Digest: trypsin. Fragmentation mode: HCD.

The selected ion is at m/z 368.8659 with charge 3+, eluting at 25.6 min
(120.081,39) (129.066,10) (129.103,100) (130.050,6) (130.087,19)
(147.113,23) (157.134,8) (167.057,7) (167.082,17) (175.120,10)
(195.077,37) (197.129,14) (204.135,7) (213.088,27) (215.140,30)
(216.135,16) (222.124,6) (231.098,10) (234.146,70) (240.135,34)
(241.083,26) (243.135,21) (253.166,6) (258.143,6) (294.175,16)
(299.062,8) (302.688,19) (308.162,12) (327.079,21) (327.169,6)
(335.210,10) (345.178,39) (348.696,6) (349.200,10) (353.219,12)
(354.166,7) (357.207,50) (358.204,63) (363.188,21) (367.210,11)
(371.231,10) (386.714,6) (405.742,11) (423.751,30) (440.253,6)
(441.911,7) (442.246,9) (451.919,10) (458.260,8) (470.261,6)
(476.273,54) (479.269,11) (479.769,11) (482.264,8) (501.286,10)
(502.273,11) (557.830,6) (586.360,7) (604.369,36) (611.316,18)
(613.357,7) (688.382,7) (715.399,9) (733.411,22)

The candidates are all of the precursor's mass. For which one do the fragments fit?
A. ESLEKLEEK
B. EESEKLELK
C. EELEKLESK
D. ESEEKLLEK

C, EELEKLESK.

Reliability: 0.99
Fragment matches: 129.103 [y1-H2O] | 234.146 [y2] | 358.204 [y6-H2O²⁺] | 476.273 [y4] | 345.178 [y3-H2O] | 604.369 [y5] | 215.140 [internal EL-CO] | 423.751 [y7²⁺] | 241.083 [b2-H2O] | 147.113 [y1] | 733.411 [y6] | 243.135 [internal EL] | 363.188 [y3] | 302.688 [y5²⁺] | 130.087 [y1-NH3] | 294.175 [y5-NH3²⁺] | 216.135 [y2-H2O] | 353.219 [internal LEK-H2O] | 479.769 [y8-H2O²⁺ iso1] | 479.269 [y8-H2O²⁺] | 367.210 [y6²⁺] | 231.098 [a2] | 371.231 [internal LEK] | 715.399 [y6-H2O] | 458.260 [y4-H2O] | 586.360 [y5-H2O] | 354.166 [b3-H2O]